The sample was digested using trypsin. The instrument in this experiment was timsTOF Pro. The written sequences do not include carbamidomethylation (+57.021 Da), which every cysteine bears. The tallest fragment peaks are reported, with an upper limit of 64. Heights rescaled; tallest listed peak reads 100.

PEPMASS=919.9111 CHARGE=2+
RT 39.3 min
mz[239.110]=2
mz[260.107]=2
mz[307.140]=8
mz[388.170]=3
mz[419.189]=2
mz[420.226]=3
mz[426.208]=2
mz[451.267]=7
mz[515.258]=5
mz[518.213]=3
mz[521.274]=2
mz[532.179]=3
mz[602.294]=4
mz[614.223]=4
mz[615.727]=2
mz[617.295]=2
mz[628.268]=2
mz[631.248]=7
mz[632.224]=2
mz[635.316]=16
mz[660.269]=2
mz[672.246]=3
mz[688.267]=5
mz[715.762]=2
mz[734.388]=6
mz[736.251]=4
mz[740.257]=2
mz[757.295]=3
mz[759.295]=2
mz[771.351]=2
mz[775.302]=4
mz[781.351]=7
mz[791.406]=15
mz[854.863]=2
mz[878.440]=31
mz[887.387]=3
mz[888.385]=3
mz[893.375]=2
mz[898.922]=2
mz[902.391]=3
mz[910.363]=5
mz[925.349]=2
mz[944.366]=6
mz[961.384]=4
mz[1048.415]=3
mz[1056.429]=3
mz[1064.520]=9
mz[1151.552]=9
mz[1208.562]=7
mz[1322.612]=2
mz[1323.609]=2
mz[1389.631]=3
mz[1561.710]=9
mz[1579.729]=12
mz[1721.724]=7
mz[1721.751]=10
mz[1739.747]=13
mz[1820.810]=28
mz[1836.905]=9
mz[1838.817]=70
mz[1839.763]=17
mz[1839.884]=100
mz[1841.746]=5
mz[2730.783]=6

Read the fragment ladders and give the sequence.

Neutral precursor mass: 1837.808 Da, from m/z 919.9111 at charge 2+.

Reading from the C-terminal end, the y series starts at water plus a proton (19.018):
y2 307.140: +288.122 = a gap that fits C(+57.02) + K (order open)
y3 420.226: +113.086 = L/I
y4 521.274: +101.048 = T
y5 635.316: +114.042 = N
y6 734.388: +99.072 = V
y7 791.406: +57.018 = G
y8 878.440: +87.034 = S
y9 1064.520: +186.080 = W
y10 1151.552: +87.032 = S
y11 1208.562: +57.010 = G
y12 1322.612: +114.050 = N
y14 1579.729: +257.117 = a gap that fits A + W, or E + Q (order open)
y15 1739.747: +160.018 = C(+57.02)
MH+ exceeds the last y ion by 99.07, corresponding to V

The b ladder begins at 1.007 (a proton) and is read from the N-terminus:
b2 260.107: +259.100 = a gap that fits C(+57.02) + V, or M + Q (order open)
b3 388.170: +128.063 = Q
b5 631.248: +243.078 = a gap that fits D + Q, or E + N (order open)
b6 688.267: +57.019 = G
b7 775.302: +87.035 = S
b8 961.384: +186.082 = W
b9 1048.415: +87.031 = S

Across the two ladders, b 388.170 to the complement of y 1322.612: 129.04 = E

These singly charged ions give only part of the sequence: VCQENGSWSGVNTL<288.122>. Leu and Ile weigh the same, so both are written L.

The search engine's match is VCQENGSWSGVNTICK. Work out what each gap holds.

The gap of 288.122 is C[Carbamidomethyl]K, calculated 288.126.
The whole peptide comes to 1837.809 Da, against 1837.808 measured.

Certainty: 0.99
Fragment ions: 1838.82 [parent], 878.44 [y8], 635.32 [y5], 791.41 [y7], 1739.75 [y15], 1579.73 [y14], 1064.52 [y9], 1561.71 [y14-18], 1151.55 [y10], 307.14 [y2], 1208.56 [y11], 781.35 [y14-18(2+)], 631.25 [b5], 1721.72 [y15-18], 734.39 [y6], 944.37 [b8-17], 688.27 [b6], 961.38 [b8], 775.30 [b7], 614.22 [b5-17], 1048.42 [b9], 388.17 [b3], 532.18 [int(CQEN)], 757.30 [b7-18], 420.23 [y3], 521.27 [y4], 1323.61 [y12+i], 260.11 [b2], 1322.61 [y12]